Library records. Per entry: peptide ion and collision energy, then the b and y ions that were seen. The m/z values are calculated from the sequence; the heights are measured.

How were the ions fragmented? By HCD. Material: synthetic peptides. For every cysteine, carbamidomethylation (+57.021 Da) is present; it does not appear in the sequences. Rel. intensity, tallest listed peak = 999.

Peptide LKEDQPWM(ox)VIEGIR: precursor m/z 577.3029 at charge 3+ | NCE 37
175.119(310) <y1+>
242.186(140) <b2+>
288.203(30) <y2+>
294.179(20) <y5++>
307.661(20) <b5++>
345.224(629) <y3+>
356.187(20) <b6++>
371.229(70) <b3+>
449.227(60) <b7++>
474.267(839) <y4+>
486.256(70) <b4+>
510.271(20) <y8++>
522.745(70) <b8++>
558.797(60) <y9++>
587.351(939) <y5+>
614.314(210) <b5+>
686.420(999) <y6+>
693.342(10) <b11++>
711.367(90) <b6+>
833.455(240) <y7+>
897.446(90) <b7+>
1019.534(30) <y8+>
1044.482(40) <b8+>
1116.587(20) <y9+>
1143.550(20) <b9+>

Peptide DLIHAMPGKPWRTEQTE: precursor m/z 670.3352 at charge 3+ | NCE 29
148.060(999) <y1+>
229.118(500) <b2+>
249.108(428) <y2+>
479.261(357) <b4+>
523.749(928) <y8++>
530.784(143) <b10++>
550.298(856) <b5+>
587.796(71) <y9++>
664.833(571) <y11++>
681.339(642) <b6+>
730.354(214) <y12++>
763.358(71) <y6+>
765.872(357) <y13++>
816.919(143) <b14++>
834.402(785) <y14++>
835.413(428) <b8+>
880.949(285) <b15++>
890.944(143) <y15++>
931.473(143) <b16++>
949.437(143) <y7+>
963.508(285) <b9+>
1046.490(999) <y8+>

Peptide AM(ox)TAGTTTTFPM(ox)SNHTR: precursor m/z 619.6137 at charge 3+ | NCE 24
219.080(290) <b2+>
276.167(20) <y2+>
320.127(140) <b3+>
391.165(50) <b4+>
413.226(20) <y3+>
429.698(290) <y7++>
503.232(80) <y8++>
553.756(40) <y9++>
604.280(60) <y10++>
654.804(120) <y11++>
705.328(100) <y12++>
733.838(519) <y13++>
761.336(30) <y6+>
769.357(320) <y14++>
819.881(999) <y15++>
858.389(410) <y7+>
1005.457(90) <y8+>
1106.505(50) <y9+>
1207.552(30) <y10+>

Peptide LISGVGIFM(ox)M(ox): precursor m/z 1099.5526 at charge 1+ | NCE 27
166.053(30) <y1+>
227.175(20) <b2+>
313.089(430) <y2+>
371.229(30) <b4+>
460.157(999) <y3+>
470.297(50) <b5+>
527.319(310) <b6+>
573.241(120) <y4+>
630.263(380) <y5+>
640.403(190) <b7+>
729.331(100) <y6+>
786.352(180) <y7+>
787.471(110) <b8+>
873.384(290) <y8+>
934.507(80) <b9+>
986.469(10) <y9+>

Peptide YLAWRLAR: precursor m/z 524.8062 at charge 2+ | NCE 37
175.119(999) <y1+>
246.156(56) <y2+>
277.155(326) <b2+>
348.192(79) <b3+>
351.214(67) <y5++>
359.240(135) <y3+>
386.732(101) <y6++>
443.275(157) <y7++>
690.372(101) <b5+>
701.421(67) <y5+>
772.458(123) <y6+>
874.493(135) <b7+>
885.542(34) <y7+>

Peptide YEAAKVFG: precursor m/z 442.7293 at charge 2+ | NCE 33
223.108(370) <y2+>
293.113(999) <b2+>
322.176(90) <y3+>
364.150(220) <b3+>
435.187(90) <b4+>
450.271(390) <y4+>
521.308(260) <y5+>
563.282(40) <b5+>
592.345(669) <y6+>
662.351(110) <b6+>
721.388(220) <y7+>

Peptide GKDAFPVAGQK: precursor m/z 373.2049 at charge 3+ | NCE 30
147.113(220) <y1+>
186.124(80) <b2+>
260.132(20) <b5++>
275.171(60) <y2+>
300.179(160) <y6++>
301.151(110) <b3+>
308.658(180) <b6++>
332.193(310) <y3+>
372.188(120) <b4+>
403.230(999) <y4+>
466.745(20) <y9++>
502.298(330) <y5+>
519.256(490) <b5+>
599.351(240) <y6+>
616.309(90) <b6+>
715.377(20) <b7+>

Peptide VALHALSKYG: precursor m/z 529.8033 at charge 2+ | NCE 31
171.113(380) <b2+>
239.103(839) <y2+>
284.197(190) <b3+>
367.198(140) <y3+>
388.208(999) <y7++>
410.756(180) <b8++>
421.256(340) <b4+>
444.751(559) <y8++>
454.230(110) <y4+>
480.269(380) <y9++>
492.293(839) <b5+>
567.314(180) <y5+>
605.377(360) <b6+>
638.351(440) <y6+>
692.409(250) <b7+>
775.410(360) <y7+>
820.504(320) <b8+>
888.494(130) <y8+>
959.531(50) <y9+>

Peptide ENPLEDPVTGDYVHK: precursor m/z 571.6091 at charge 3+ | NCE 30
147.113(70) <y1+>
244.093(280) <b2+>
284.172(290) <y2+>
331.169(50) <y5++>
383.240(40) <y3+>
410.203(270) <y7++>
454.230(90) <b4+>
508.264(350) <y9++>
546.303(150) <y4+>
565.777(140) <y10++>
583.272(50) <b5+>
630.299(110) <y11++>
661.330(80) <y5+>
686.841(100) <y12++>
698.299(140) <b6+>
718.352(400) <y6+>
735.367(689) <y13++>
795.352(70) <b7+>
819.400(999) <y7+>
918.468(80) <y8+>
1015.521(350) <y9+>
1130.548(110) <y10+>
1259.590(60) <y11+>

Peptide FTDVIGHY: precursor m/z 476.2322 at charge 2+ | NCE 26
182.081(20) <y1+>
249.123(330) <b2+>
319.140(110) <y2+>
364.150(140) <b3+>
376.162(230) <y3+>
385.695(10) <b7++>
402.698(30) <y7++>
463.219(60) <b4+>
489.246(290) <y4+>
576.303(10) <b5+>
588.314(190) <y5+>
703.341(999) <y6+>
804.389(420) <y7+>

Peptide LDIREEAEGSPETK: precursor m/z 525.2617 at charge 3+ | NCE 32
147.113(170) <y1+>
229.118(240) <b2+>
237.632(180) <y4++>
248.160(440) <y2+>
281.148(30) <y5++>
314.177(20) <b5++>
377.203(40) <y3+>
378.698(80) <b6++>
414.217(40) <b7++>
474.256(649) <y4+>
478.738(20) <b8++>
498.303(20) <b4+>
507.249(30) <b9++>
561.288(140) <y5+>
616.791(150) <y11++>
618.309(669) <y6+>
627.346(40) <b5+>
673.333(919) <y12++>
714.336(170) <b13++>
730.847(999) <y13++>
747.352(240) <y7+>
756.389(300) <b6+>
818.389(110) <y8+>
827.426(360) <b7+>
947.432(10) <y9+>
956.468(60) <b8+>
1013.490(60) <b9+>
1076.474(20) <y10+>
1100.522(40) <b10+>